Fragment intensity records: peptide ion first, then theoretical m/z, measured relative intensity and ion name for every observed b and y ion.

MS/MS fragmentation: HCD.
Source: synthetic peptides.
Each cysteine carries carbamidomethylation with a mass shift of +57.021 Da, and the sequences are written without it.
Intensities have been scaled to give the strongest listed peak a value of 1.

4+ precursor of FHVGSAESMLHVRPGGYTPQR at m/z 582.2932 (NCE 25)
681.346: 1.000 y19^3
285.135: 0.700 b2
648.314: 0.700 b12^2
634.336: 0.450 y11^2
384.203: 0.250 b3
565.807: 0.200 y10^2
690.878: 0.200 y12^2
799.915: 0.200 y14^2
533.612: 0.150 y14^3
423.227: 0.100 y11^3
576.626: 0.100 y15^3
629.316: 0.100 y17^3
864.436: 0.100 y15^2
516.273: 0.050 y9^2
599.294: 0.050 b6
600.305: 0.050 y16^3
756.399: 0.050 y13^2

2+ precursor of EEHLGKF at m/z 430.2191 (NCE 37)
166.086: 1.000 y1
396.151: 0.557 b3
351.203: 0.273 y3
301.176: 0.227 y5^2
294.181: 0.193 y2
566.257: 0.193 b5
464.287: 0.170 y4
694.352: 0.136 b6
601.346: 0.114 y5
347.680: 0.091 b6^2
509.235: 0.091 b4
259.092: 0.023 b2
365.698: 0.023 y6^2

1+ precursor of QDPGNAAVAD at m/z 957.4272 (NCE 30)
714.342: 1.000 y8
654.284: 0.737 b7
753.353: 0.649 b8
583.247: 0.404 b6
824.390: 0.158 b9
244.093: 0.105 b2

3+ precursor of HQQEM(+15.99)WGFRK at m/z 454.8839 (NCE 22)
507.304: 1.000 y4
613.293: 0.750 y9^2
670.261: 0.750 b5
693.383: 0.750 y5
523.226: 0.500 b4
549.263: 0.500 y8^2
266.125: 0.250 b2
335.634: 0.250 b5^2
420.713: 0.250 y6^2

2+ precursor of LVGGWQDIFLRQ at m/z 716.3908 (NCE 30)
1219.622: 1.000 y10
791.441: 0.460 y6
919.500: 0.460 y7
563.330: 0.420 y4
147.076: 0.360 y1
213.160: 0.270 b2
676.414: 0.230 y5
303.178: 0.210 y2
416.262: 0.160 y3
1162.600: 0.130 y9
1105.579: 0.120 y8
659.849: 0.060 y11^2
270.181: 0.050 b3
513.282: 0.030 b5

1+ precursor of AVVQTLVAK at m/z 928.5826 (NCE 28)
612.372: 1.000 b6
499.287: 0.700 b5
711.440: 0.660 b7
531.350: 0.430 y5
659.409: 0.380 y6
317.218: 0.340 y3
430.302: 0.330 y4
758.477: 0.240 y7
398.240: 0.200 b4
782.477: 0.200 b8
270.181: 0.180 b3

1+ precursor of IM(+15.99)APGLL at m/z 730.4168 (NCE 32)
399.260: 1.000 y4
470.297: 0.370 y5
261.127: 0.330 b2
332.164: 0.250 b3
245.186: 0.100 y2
599.322: 0.100 b6
486.238: 0.080 b5
302.207: 0.040 y3
617.333: 0.010 y6

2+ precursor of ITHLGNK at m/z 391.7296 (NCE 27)
284.664: 1.000 y5^2
335.188: 0.750 y6^2
568.320: 0.670 y5
669.368: 0.550 y6
431.261: 0.380 y4
318.177: 0.250 y3
352.198: 0.250 b3
215.139: 0.190 b2
147.113: 0.160 y1
261.156: 0.060 y2
636.346: 0.040 b6
465.282: 0.030 b4
522.303: 0.030 b5